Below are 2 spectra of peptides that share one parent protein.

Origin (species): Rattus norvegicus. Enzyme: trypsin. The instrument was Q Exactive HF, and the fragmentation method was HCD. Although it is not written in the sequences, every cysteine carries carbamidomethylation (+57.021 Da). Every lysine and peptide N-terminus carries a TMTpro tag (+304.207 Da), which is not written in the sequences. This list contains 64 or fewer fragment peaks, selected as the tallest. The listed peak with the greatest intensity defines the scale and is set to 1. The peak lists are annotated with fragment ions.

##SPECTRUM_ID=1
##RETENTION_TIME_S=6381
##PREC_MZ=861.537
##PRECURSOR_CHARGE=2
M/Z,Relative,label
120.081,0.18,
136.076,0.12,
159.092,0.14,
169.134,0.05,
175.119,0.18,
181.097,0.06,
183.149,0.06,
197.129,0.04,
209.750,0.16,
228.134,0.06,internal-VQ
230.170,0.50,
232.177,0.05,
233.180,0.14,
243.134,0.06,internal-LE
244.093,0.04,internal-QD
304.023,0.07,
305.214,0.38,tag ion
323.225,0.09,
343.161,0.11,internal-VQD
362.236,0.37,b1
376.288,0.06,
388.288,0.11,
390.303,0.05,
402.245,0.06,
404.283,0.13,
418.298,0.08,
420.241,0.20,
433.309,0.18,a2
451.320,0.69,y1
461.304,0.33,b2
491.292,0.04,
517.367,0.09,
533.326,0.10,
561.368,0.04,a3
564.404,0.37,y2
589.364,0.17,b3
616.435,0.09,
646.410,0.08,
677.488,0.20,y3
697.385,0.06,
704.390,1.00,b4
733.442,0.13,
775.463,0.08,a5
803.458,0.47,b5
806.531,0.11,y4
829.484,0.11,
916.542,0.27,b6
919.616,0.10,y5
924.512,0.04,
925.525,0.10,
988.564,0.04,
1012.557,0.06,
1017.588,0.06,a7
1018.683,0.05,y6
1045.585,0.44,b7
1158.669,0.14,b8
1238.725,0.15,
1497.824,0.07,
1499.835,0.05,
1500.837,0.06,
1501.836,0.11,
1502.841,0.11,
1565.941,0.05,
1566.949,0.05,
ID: GVQDVLEILK, 0.99

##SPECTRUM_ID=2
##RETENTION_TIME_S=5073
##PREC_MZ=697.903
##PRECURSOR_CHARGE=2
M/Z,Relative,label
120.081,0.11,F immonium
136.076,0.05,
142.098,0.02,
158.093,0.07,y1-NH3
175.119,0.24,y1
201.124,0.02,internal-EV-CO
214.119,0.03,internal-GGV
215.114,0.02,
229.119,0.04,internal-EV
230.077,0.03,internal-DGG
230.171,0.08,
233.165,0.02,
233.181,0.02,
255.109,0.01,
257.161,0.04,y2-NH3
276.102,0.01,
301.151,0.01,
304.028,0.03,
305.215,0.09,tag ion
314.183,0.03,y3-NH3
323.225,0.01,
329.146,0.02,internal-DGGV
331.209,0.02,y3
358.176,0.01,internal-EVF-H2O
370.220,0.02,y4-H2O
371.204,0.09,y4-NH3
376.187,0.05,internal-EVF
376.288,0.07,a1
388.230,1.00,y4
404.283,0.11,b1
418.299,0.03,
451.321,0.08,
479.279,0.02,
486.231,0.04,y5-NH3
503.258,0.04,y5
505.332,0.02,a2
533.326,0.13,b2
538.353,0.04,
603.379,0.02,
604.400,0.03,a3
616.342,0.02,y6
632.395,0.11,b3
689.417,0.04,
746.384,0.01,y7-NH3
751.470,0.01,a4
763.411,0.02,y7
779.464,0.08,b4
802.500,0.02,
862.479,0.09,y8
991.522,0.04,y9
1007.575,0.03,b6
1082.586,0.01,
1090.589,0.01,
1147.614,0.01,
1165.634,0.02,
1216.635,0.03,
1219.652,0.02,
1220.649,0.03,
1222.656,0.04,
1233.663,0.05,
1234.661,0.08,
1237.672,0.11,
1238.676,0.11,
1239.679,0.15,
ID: VEVFLDGGVR, 0.99

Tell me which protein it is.
2-Hydroxyacid oxidase 1 (Hao1, B0BNF9).

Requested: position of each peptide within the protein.
VEVFLDGGVR (286-295), GVQDVLEILK (328-337).

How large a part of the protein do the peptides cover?
The peptides cover 20 of the 370 residues, i.e. 5%.